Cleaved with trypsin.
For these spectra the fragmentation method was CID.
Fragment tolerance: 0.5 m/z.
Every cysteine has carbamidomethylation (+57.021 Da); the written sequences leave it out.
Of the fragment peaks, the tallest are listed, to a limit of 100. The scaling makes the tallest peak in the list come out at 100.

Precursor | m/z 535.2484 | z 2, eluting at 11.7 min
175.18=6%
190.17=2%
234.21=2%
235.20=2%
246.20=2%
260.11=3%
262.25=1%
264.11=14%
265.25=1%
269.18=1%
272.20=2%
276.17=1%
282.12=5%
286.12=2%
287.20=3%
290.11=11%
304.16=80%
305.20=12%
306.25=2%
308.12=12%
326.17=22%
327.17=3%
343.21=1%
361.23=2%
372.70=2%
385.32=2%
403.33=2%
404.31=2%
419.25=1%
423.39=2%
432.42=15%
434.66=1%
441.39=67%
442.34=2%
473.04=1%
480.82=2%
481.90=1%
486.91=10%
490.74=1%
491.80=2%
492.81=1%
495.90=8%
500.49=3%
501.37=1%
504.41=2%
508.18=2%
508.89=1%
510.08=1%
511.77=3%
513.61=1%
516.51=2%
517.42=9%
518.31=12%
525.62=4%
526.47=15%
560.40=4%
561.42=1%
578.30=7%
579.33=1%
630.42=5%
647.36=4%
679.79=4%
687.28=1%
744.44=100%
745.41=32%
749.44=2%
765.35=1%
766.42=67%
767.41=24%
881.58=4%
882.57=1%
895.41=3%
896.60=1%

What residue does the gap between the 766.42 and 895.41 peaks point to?
With a residue mass of 129.04, glutamate (E) matches the gap of 128.99.

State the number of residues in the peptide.
A total of 9 residues.

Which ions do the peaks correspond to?
| m/z | ion |
|---|---|
| 175.18 | y1 |
| 286.12 | y2-H2O |
| 287.20 | y2-NH3 |
| 304.16 | y2 |
| 308.12 | b3-H2O |
| 326.17 | b3 |
| 372.70 | y6²⁺ |
| 432.42 | y7-H2O²⁺ |
| 441.39 | y7²⁺ |
| 526.47 | p-H2O²⁺ |
| 630.42 | y5-NH3 |
| 647.36 | y5 |
| 744.44 | y6 |
| 745.41 | y6 M+1 |
| 766.42 | b7 |
| 767.41 | b7 M+1 |
| 881.58 | y7 |
| 882.57 | y7 M+1 |
| 895.41 | b8 |
| 896.60 | b8 M+1 |

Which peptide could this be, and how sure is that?
STHPDLDER (99%)

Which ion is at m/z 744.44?
Peak m/z 744.44 -> y6: the last 6 residues (PDLDER), charge 1+.

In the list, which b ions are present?
b3, b7 and b8.

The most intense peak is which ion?
Assignment for m/z 744.44: y6, i.e. the last 6 residues (PDLDER), charge 1+.